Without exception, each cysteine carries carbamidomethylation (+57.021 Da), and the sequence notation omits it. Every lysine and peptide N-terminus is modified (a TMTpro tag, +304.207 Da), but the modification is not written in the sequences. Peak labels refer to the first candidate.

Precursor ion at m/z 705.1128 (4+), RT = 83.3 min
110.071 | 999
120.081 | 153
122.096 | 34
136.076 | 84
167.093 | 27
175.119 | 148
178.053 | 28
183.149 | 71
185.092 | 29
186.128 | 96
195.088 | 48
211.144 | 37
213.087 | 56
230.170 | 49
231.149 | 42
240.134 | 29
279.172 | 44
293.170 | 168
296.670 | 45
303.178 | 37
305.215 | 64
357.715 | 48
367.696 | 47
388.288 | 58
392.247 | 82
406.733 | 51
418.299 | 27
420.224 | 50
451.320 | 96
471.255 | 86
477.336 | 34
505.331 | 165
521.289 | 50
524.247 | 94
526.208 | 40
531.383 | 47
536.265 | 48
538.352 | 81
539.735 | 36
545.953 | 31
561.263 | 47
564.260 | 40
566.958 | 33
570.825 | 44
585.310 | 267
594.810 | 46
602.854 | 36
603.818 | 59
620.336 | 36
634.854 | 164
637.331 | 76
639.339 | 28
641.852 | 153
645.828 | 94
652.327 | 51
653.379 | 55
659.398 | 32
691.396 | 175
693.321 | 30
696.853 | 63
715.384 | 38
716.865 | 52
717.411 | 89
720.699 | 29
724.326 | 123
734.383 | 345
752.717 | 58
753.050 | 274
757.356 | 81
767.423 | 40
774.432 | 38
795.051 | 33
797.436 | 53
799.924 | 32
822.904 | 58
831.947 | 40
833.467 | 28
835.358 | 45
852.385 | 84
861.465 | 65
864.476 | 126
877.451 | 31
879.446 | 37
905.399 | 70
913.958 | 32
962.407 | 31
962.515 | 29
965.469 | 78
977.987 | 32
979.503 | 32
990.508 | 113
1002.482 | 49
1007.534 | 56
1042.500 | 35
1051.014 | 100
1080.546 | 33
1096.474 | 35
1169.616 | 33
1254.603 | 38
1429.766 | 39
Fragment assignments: 175.12 y1 +R | 303.18 y2 +Q | 561.26 y4 +EE | 724.33 y5 +Y | 852.39 y6 +Q | 965.47 y7 +L | 418.30 b1 +L | 531.38 b2 +I | 521.29 b6^2 | 570.83 b7^2 +V | 634.85 b8^2 +Q | 691.40 b9^2 +L | 797.44 b11^2 +PD | 877.45 b12^2 +C | 835.36 y6-NH3 | 110.07 imm H | 136.08 imm Y | 305.22 tag ion
Possible identities:
- LIPM[Oxidation]EHVQLPDCVLQYEEQR (99%)
PTMs: oxidation on M4; Chemical formula: C117[13C]7H198N30[15N]2O38S2; Calculated monoisotopic mass: 2816.4162 Da; Intensity explained: 30%; Protein: Caytaxin (Atcay, Q8BHE3); Protein positions: 308-327; Organism: Mus musculus; Neutral mass: 2816.422 Da; Residues whose order the peaks leave open: P3-H6, P10-D11

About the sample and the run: Species in the dataset: Acyrthosiphon pisum and Mus musculus. Carbonate membrane enrichment, NEM blocking of free cysteines, Lys-C/trypsin digestion, TMTpro labelling, SDC acid precipitation, DTT de-palmitoylation and iodoacetamide alkylation, high-pH RP fractionation into 20 fractions; nanoLC C18, Orbitrap Exploris 480, HCD. Sample conditions: material: tissue membrane protein fraction (pooled TMT mix of six tissues); tmt channels: kidney, heart, brain, liver, brown adipose tissue, white adipose tissue (2 replicates each), tissue mixture; extract: SDC-ACE enriched de-palmitoylated peptides; method: TMTpro labelling, high pH RP fractionation, Orbitrap Exploris 480, HCD; fraction: high pH fraction 04. Cleaved with trypsin. Peptide fragmentation: HCD.